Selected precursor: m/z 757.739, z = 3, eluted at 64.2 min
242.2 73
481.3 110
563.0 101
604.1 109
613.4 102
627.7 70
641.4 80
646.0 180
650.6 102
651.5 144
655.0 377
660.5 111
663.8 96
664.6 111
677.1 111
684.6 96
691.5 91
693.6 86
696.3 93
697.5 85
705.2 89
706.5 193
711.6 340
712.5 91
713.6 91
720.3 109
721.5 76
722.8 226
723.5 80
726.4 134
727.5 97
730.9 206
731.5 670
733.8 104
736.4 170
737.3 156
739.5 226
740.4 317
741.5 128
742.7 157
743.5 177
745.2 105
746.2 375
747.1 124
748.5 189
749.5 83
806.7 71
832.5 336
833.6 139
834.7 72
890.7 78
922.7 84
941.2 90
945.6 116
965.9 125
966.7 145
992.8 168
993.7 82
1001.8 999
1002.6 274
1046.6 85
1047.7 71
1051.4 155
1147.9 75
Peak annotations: y6 at 660.5, y8 at 832.5, y9 at 945.6, y10 at 1046.6, y11 at 1147.9, y13^2 at 684.6, y17^2 at 922.7, y18^2 at 965.9, y19^2 at 1001.8, y20^2 at 1051.4, b9^2 at 481.3, b10^2 at 563.0, b11^2 at 613.4, b12^2 at 663.8, b13^2 at 720.3, b15^2 at 806.7, y7-H2O at 743.5, b12-H2O^2 at 655.0, b13-H2O^2 at 711.6, b17-H2O^2 at 890.7, y8+i at 833.6, y10+i at 1047.7
Candidates, best first:
1. (cam)-IVASSHDHGYTTLATSVTLLK (high, 85%)
Mods: carbamidomethylation on the N-terminus
Molecular formula: C100H163N27O33
Theoretical neutral mass: 2270.1907 Da
Share of listed intensity explained: 39%
Bonds covered: 11 of 20
Stretches of unproven order: S5-H8, A14-T15, S16-K21

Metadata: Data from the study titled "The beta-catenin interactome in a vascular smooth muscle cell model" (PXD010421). The sample originates from Rattus norvegicus. Sample conditions: strain: A10 (ATCC CRL-1476); material: aortic vascular smooth muscle cells; medium: high glucose DMEM with 10% fetal bovine serum; treatment: anti-beta-catenin antibody pull-down; extract: immunoprecipitate eluate. Protease used: trypsin. Run on LTQ Orbitrap Elite, fragmented with CID. The fragment scans are low resolution (about ±0.5 m/z).